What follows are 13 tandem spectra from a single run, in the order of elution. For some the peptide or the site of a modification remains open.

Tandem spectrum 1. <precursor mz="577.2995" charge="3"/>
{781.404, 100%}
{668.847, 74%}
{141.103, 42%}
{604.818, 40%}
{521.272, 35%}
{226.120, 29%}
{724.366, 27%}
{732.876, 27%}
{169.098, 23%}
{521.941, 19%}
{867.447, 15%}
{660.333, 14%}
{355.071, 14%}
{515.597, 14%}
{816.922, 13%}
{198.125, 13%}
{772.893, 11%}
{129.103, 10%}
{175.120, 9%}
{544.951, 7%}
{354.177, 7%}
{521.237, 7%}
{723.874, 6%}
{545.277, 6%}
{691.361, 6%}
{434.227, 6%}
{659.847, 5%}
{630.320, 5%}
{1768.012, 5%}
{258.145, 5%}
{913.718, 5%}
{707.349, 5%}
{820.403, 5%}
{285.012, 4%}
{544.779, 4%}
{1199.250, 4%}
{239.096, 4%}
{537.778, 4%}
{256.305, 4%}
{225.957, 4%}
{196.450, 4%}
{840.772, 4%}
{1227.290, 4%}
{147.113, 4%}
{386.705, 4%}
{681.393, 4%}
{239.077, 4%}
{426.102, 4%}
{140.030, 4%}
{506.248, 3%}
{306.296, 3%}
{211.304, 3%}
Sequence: unknown
Measured neutral mass: 1728.877 Da

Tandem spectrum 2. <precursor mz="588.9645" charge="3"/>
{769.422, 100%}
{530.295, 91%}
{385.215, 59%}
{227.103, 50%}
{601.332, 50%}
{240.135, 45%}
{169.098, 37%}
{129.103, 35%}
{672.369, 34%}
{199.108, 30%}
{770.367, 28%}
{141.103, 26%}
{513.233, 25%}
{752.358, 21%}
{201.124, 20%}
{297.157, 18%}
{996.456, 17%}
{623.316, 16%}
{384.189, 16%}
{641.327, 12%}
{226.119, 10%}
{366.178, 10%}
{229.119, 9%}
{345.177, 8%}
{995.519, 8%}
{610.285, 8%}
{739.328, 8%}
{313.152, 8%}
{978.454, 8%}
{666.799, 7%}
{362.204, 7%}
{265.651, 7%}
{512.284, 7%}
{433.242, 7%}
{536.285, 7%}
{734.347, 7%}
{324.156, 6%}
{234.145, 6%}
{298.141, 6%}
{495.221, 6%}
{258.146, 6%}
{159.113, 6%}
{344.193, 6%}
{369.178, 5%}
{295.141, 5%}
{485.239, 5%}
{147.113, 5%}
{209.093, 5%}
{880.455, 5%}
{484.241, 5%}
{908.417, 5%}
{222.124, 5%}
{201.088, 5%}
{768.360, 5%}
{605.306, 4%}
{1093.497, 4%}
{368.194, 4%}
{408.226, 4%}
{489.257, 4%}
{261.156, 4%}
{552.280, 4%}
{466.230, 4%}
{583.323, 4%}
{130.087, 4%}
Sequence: EKPAGSAEPEPAAPAQSK
P(correct): 99%
Matched intensity: 85%
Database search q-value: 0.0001
Measured neutral mass: 1763.872 Da
Interpreted peaks:
{769.422, 100%} y(8)
{530.295, 91%} y(5)
{385.215, 59%} y(8)²⁺
{227.103, 50%} internal-EP
{601.332, 50%} y(6)
{240.135, 45%} b(2)-H2O
{169.098, 37%} b(3)-H2O²⁺
{129.103, 35%} y(1)-H2O
{672.369, 34%} y(7)
{199.108, 30%} internal-EP-CO
{770.367, 28%} b(8)
{141.103, 26%} n/a
{513.233, 25%} internal-PAGSAE
{752.358, 21%} b(8)-H2O
{201.124, 20%} n/a
{297.157, 18%} internal-PAQ
{996.456, 17%} b(10)
{623.316, 16%} b(7)-H2O
{384.189, 16%} internal-PAQS
{641.327, 12%} b(7)
{226.119, 10%} internal-PAG
{366.178, 10%} n/a
{229.119, 9%} n/a
{345.177, 8%} y(3)-NH3
{995.519, 8%} y(10)
{610.285, 8%} n/a
{739.328, 8%} n/a
{313.152, 8%} internal-PAGS
{978.454, 8%} b(10)-H2O
{666.799, 7%} n/a
{362.204, 7%} y(3)
{265.651, 7%} y(5)²⁺
{512.284, 7%} y(5)-H2O
{433.242, 7%} y(4)
{536.285, 7%} internal-PAAPAQ
{734.347, 7%} n/a
{324.156, 6%} internal-PEP
{234.145, 6%} y(2)
{298.141, 6%} internal-AEP
{495.221, 6%} n/a
{258.146, 6%} b(2)
{159.113, 6%} n/a
{344.193, 6%} y(3)-H2O
{369.178, 5%} internal-EPAA
{295.141, 5%} n/a
{485.239, 5%} n/a
{147.113, 5%} y(1)
{209.093, 5%} internal-EP-H2O
{880.455, 5%} y(9)-H2O
{484.241, 5%} n/a
{908.417, 5%} n/a
{222.124, 5%} n/a
{201.088, 5%} internal-AE
{768.360, 5%} n/a
{605.306, 4%} n/a
{1093.497, 4%} n/a
{368.194, 4%} internal-APAQ
{408.226, 4%} b(4)-H2O
{489.257, 4%} y(10)-H2O²⁺
{261.156, 4%} n/a
{552.280, 4%} b(6)-H2O
{466.230, 4%} b(5)-NH3
{583.323, 4%} y(6)-H2O
{130.087, 4%} y(1)-NH3

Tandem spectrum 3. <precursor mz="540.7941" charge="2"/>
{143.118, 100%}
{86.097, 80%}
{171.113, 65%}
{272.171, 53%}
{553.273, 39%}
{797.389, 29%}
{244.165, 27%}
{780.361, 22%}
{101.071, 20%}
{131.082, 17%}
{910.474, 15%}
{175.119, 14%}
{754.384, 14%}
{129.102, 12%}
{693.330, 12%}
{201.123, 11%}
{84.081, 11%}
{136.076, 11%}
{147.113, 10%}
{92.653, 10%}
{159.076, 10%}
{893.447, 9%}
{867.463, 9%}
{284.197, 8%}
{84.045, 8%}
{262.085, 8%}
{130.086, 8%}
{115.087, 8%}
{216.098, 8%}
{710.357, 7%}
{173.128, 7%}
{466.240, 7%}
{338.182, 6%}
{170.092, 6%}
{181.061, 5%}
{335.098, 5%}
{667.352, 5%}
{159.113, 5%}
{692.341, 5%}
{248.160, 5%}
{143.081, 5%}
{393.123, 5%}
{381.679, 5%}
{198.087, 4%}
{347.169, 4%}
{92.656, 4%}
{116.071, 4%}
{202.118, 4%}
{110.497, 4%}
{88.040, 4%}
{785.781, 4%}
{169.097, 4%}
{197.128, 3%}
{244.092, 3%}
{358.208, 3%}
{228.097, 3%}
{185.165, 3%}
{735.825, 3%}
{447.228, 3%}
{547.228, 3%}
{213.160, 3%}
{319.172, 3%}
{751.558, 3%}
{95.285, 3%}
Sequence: no confident match
Measured neutral mass: 1079.574 Da

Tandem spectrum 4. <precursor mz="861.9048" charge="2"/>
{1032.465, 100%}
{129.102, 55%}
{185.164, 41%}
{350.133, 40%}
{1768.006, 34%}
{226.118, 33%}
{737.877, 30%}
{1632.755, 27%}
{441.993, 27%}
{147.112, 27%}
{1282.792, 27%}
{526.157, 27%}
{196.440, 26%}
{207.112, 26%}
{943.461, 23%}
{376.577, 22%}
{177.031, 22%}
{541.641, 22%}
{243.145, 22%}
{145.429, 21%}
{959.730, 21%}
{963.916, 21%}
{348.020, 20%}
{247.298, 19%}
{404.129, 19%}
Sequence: unassigned
Measured neutral mass: 1721.795 Da

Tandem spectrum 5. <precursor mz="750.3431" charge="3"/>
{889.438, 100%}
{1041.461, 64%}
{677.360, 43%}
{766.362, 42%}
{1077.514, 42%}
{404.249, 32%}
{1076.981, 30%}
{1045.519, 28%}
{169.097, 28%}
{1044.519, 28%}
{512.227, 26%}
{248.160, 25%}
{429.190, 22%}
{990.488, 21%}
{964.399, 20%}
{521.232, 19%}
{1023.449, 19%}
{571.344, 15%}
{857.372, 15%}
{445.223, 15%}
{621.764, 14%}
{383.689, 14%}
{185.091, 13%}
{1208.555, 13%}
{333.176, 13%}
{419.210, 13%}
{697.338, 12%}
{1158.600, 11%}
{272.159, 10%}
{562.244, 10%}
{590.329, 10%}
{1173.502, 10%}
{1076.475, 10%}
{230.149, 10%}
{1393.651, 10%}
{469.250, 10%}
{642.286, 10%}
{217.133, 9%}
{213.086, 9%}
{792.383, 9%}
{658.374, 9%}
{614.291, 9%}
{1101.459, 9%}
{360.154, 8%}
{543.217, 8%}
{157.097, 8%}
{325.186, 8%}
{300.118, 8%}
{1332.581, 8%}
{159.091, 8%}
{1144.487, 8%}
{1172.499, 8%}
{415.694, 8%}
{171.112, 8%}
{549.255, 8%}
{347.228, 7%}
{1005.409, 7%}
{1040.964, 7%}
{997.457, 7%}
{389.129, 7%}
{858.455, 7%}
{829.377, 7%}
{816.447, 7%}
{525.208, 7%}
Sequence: no reliable match
Measured neutral mass: 2248.007 Da
A peptide near this m/z would explain some peaks: VATALGEEASPLVDK (2+), giving 171.112: b(2), 272.159: b(3), 571.344: y(5), 658.374: y(6), 858.455: y(8), 1044.519: y(10)

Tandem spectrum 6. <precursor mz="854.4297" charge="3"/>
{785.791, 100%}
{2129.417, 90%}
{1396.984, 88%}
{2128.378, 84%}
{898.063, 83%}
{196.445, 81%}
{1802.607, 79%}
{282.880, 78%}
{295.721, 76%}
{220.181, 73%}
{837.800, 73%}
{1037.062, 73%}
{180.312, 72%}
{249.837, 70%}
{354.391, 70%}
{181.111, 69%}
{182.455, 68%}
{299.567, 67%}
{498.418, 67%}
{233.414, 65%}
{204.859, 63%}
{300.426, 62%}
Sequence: no confident match
Measured neutral mass: 2560.267 Da

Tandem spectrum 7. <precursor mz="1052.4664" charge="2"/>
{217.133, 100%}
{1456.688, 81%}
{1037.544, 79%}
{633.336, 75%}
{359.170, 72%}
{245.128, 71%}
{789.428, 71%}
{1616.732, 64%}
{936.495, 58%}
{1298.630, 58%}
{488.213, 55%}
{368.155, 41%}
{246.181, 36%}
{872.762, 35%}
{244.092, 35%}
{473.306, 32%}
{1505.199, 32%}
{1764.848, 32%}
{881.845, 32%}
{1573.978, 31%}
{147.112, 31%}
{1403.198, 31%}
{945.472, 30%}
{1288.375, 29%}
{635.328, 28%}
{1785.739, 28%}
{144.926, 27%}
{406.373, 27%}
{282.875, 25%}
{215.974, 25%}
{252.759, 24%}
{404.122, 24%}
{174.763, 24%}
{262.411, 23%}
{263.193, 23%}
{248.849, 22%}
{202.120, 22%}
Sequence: unknown
Measured neutral mass: 2102.918 Da

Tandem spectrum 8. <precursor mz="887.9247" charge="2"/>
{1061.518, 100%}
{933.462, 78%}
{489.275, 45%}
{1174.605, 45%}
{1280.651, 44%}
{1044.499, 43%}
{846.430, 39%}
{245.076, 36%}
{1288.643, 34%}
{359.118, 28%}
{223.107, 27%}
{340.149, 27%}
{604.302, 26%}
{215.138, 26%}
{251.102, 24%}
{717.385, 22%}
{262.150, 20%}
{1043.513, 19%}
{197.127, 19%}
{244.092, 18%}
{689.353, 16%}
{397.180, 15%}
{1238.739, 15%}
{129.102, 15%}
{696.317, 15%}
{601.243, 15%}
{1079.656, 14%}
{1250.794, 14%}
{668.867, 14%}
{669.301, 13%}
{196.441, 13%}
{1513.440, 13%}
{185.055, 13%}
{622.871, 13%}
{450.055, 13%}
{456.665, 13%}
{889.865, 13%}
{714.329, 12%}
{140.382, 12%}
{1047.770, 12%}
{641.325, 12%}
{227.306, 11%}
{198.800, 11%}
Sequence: no reliable match
Measured neutral mass: 1773.835 Da

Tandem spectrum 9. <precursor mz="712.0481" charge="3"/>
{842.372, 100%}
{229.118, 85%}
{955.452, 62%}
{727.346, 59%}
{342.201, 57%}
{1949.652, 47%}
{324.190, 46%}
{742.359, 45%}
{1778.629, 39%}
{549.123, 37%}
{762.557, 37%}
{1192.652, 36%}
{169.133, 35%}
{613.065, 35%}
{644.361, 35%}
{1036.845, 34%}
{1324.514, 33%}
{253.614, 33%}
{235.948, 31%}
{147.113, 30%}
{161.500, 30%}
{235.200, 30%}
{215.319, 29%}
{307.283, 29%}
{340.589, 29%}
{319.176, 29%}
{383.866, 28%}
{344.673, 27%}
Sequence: not identified
Measured neutral mass: 2133.122 Da

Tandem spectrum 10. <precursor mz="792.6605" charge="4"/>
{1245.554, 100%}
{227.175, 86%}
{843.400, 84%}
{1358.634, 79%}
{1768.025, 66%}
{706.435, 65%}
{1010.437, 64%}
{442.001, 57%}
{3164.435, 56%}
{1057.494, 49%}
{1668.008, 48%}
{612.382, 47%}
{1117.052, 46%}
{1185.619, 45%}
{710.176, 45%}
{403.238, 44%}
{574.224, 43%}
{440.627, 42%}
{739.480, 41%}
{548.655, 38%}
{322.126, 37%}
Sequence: unidentified
Measured neutral mass: 3166.613 Da

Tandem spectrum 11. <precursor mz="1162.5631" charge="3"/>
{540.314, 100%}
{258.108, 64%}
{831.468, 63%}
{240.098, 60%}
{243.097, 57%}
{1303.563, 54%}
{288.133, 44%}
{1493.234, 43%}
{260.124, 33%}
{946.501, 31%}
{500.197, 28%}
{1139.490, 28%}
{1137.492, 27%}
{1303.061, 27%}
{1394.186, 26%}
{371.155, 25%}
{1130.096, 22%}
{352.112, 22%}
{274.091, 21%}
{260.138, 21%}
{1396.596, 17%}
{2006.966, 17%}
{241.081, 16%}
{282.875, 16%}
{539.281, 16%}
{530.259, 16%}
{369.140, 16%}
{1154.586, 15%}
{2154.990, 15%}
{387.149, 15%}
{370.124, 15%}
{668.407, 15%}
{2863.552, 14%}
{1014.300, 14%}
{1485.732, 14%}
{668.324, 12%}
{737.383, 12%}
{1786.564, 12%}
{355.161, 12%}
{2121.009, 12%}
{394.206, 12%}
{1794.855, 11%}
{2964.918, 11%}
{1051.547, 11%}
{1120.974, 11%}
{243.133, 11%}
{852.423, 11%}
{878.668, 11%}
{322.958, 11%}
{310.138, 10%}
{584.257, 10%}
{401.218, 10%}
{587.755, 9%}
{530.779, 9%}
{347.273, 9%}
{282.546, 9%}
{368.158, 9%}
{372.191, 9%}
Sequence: unassigned
Measured neutral mass: 3484.667 Da

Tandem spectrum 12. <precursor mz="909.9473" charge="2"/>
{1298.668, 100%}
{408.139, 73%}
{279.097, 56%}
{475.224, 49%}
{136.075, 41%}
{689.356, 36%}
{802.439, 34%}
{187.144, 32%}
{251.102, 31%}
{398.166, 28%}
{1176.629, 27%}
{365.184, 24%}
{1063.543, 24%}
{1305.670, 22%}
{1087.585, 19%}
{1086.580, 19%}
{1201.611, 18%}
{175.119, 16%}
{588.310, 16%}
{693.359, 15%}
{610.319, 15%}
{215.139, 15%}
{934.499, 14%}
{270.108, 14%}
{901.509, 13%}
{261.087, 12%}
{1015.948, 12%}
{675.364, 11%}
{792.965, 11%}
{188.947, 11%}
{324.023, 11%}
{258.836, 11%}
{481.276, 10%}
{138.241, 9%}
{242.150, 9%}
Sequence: no peptide assigned
Measured neutral mass: 1817.880 Da
A peptide near this m/z would explain some peaks: TLQGLEIELQSQLSMK (2+), giving 215.139: b(2), 365.184: y(3), 693.359: y(6), 934.499: y(8), 1063.543: y(9), 1176.629: y(10), 1305.670: y(11)

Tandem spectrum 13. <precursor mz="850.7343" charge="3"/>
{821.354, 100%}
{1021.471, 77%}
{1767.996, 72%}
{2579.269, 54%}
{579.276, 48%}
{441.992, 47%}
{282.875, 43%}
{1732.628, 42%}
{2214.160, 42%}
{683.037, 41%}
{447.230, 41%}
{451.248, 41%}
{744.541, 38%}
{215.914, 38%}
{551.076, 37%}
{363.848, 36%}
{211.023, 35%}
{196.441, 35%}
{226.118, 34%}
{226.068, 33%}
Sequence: no confident match
Measured neutral mass: 2549.181 Da

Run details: The sample material stems from Sparus aurata. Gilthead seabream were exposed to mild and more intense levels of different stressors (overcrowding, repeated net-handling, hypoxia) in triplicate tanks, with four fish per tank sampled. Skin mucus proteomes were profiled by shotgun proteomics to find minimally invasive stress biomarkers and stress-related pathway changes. Experimental condition: material: skin mucus; treatment: hypoxia. Enzyme: trypsin. Data were collected on Q Exactive.